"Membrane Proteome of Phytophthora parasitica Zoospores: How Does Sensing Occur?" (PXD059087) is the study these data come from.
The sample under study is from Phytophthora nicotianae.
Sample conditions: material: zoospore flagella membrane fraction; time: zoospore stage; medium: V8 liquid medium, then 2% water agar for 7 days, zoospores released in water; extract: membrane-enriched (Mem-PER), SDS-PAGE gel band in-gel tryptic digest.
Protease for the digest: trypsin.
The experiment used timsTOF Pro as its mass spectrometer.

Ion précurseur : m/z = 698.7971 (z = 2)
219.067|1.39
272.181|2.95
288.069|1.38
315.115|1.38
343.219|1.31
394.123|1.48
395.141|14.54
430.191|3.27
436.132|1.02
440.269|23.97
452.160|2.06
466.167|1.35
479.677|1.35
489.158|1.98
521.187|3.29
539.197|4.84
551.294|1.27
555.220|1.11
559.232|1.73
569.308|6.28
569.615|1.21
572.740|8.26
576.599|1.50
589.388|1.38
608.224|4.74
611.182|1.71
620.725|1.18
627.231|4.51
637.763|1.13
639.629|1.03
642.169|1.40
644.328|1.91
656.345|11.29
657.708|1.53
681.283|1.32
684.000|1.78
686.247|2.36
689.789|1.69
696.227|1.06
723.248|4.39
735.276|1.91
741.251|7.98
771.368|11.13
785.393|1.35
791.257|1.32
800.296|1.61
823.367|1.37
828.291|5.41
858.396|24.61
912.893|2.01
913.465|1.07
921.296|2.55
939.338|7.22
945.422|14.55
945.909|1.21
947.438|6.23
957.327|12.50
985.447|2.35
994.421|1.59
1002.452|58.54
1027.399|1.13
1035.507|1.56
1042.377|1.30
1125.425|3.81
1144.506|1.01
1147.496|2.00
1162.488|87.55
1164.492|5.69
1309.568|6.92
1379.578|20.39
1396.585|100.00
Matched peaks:
440.269  y4
569.308  y5 +E
656.345  y6 +S
771.368  y7 +D
858.396  y8 +S
945.422  y9 +S
1002.452  y10 +G
1162.488  y11 +C[Carbamidomethyl]
1309.568  y12 +F
395.141  b3 +SFC[Carbamidomethyl]
452.160  b4 +G
539.197  b5 +S
741.251  b7 +SD
828.291  b8 +S
957.327  b9 +E
1125.425  b11 +PA
551.294  y5-H2O
985.447  y10-NH3
572.740  y11-H2O²⁺
521.187  b5-H2O
608.224  b6-H2O
723.248  b7-H2O
939.338  b9-H2O
800.296  a8
689.789  precursor-H2O²⁺
1396.585  precursor
Proposed peptides:
* SFC[Carbamidomethyl]GSSDSEPAPR [99%]
Intensity explained: 81% | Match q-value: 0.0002